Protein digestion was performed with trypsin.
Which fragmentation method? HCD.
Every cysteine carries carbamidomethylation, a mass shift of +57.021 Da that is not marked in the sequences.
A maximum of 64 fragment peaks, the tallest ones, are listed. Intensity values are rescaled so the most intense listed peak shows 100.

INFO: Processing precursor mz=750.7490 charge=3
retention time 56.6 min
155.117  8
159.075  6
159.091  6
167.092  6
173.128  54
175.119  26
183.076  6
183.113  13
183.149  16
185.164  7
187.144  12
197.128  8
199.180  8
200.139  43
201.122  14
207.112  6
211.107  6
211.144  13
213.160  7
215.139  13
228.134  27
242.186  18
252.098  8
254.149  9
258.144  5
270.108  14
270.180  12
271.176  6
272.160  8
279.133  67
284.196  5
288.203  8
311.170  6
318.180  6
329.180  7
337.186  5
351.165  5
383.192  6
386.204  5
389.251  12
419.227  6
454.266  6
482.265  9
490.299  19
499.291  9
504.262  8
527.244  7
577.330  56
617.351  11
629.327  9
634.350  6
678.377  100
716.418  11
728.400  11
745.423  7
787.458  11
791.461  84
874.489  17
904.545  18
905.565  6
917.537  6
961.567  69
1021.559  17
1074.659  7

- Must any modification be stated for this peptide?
  No modification to report.

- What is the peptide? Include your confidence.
  NLTGLFVGSEGTLGIITSTTLR - 99%

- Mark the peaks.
  678.38 y6
791.46 y7
961.57 y9
577.33 y5
200.14 a2
228.13 b2
175.12 y1
490.30 y4
904.55 y8
215.14 int. LT
389.25 y3
187.14 int. LT-CO
728.40 b7-NH3
482.27 b5-NH3
629.33 b6-NH3
499.29 b5
254.15 int. LTG-H2O
288.20 y2
197.13 int. LT-H2O
272.16 int. LTG
1074.66 y10
329.18 b3
745.42 b7
311.17 b3-H2O
271.18 y2-NH3
318.18 int. GLF
159.08 int. TG
211.11 b2-NH3
419.23 int. TGLF
284.20 int. LGI
386.20 b4

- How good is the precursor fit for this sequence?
  Theory gives m/z 750.7495; the error is then -0.7 ppm.

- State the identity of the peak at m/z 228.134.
  Peak m/z 228.134 -> b2: the first 2 residues (NL), charge 1+.

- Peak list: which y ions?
  y1, y2, y3, y4, y5, y6, y7, y8, y9 and y10.

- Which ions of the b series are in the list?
  b2, b3, b4, b5 and b7.